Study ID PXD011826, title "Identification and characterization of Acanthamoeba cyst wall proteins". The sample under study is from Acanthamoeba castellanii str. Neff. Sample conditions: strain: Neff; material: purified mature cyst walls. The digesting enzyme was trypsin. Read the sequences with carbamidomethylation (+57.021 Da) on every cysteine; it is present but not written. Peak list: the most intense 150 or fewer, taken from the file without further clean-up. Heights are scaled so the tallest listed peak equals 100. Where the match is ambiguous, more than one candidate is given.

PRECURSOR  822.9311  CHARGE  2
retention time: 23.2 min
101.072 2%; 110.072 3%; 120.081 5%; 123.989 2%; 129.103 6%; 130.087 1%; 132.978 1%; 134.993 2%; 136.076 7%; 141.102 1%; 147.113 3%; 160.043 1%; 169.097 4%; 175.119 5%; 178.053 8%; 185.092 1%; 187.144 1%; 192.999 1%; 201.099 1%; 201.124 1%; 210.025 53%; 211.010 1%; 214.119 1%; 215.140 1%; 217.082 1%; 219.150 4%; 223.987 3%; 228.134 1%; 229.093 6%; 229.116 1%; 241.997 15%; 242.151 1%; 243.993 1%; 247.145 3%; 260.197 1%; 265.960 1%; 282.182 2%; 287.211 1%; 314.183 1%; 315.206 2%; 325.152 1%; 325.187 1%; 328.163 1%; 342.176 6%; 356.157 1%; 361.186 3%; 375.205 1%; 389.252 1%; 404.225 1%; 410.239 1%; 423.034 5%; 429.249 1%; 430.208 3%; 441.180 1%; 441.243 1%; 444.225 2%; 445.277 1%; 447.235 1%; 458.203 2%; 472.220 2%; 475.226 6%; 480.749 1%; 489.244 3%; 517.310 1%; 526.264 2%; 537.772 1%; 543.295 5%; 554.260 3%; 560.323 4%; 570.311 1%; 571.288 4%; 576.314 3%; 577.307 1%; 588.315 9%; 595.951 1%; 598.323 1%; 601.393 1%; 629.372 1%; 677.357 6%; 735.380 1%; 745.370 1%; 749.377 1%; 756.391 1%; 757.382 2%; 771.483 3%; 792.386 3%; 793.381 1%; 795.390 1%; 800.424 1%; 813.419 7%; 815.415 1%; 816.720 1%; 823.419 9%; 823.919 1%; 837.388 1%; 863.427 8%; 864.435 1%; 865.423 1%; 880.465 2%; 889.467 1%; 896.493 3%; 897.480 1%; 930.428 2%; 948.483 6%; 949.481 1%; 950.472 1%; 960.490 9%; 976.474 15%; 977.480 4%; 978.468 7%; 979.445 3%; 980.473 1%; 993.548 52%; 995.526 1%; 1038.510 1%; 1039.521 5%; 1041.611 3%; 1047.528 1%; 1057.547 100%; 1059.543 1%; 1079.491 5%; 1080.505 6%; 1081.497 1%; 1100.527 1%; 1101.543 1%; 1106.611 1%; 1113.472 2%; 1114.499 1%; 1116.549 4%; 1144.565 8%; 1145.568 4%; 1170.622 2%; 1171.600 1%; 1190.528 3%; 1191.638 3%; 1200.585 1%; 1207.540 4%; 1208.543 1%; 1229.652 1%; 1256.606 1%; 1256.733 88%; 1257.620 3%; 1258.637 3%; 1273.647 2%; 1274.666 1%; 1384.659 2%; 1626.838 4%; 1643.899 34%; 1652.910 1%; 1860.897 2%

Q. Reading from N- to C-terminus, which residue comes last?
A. R (arginine).

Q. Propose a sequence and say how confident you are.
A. FVNNLPPQAM[+15.9949]GATLR
Certainty: 99%
Alternative assignments: n/a

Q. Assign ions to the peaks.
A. 175.119 (y1); 389.252 (y3); 517.310 (y5); 735.380 (y7); 863.427 (y8); 960.490 (y9); 480.749 (y9²⁺); 1057.547 (y10); 1170.622 (y11); 247.145 (b2); 361.186 (b3); 475.226 (b4); 588.315 (b5); 1256.606 (b12); 896.493 (y9-CH4SO); 993.548 (y10-CH4SO); 1039.521 (y10-H2O); 577.307 (y11-NH3²⁺); 458.203 (b4-NH3); 570.311 (b5-H2O); 571.288 (b5-NH3); 219.150 (a2); 447.235 (a4); 325.187 (int NLP); 328.163 (int VNN); 342.176 (int NNL); 441.243 (int VNNL); 101.072 (imm Q); 120.081 (imm F); 864.435 (y8 M+1)

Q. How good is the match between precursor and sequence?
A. The calculated value is m/z 822.9300, and the resulting error is +1.4 ppm.